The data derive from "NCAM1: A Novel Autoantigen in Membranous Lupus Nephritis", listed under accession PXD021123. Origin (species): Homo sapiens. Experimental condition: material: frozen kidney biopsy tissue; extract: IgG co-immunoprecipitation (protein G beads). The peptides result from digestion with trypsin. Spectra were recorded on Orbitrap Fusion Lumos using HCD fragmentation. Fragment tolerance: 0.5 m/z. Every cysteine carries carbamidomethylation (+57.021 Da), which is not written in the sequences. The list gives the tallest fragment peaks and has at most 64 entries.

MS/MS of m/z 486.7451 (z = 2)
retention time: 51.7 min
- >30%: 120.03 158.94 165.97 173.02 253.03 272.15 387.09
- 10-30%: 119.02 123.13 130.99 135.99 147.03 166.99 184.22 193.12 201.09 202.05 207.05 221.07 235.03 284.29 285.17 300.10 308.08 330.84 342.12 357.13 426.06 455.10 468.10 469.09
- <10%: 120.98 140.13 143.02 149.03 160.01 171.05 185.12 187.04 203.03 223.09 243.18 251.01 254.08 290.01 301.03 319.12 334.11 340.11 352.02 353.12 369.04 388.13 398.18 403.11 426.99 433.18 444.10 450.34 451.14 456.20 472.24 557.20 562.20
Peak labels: 165.97 is y1 +F | 253.03 is y2 +S | 201.09 is b2 +SL | 387.09 is b3 +W | 557.20 is b5 +IG | 235.03 is y2-H2O | 398.18 is y3-H2O | 455.10 is y4-H2O | 369.04 is b3-H2O | 173.02 is a2 | 120.03 is immonium F | 135.99 is immonium Y | 158.94 is immonium W | 388.13 is b3 M+1 | 456.20 is y4-H2O M+1
Proposed sequence: SLWIGYSF [high, 98%]
PTMs: none
Elemental formula: C49H65N9O12
Share of listed intensity explained: 53%
Cleavages seen: 5 of 7
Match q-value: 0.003
Observed mass: 971.476 Da
Termini: one end was not made by the enzyme
Order not fixed by the main ion series: S1-L2, I4-G5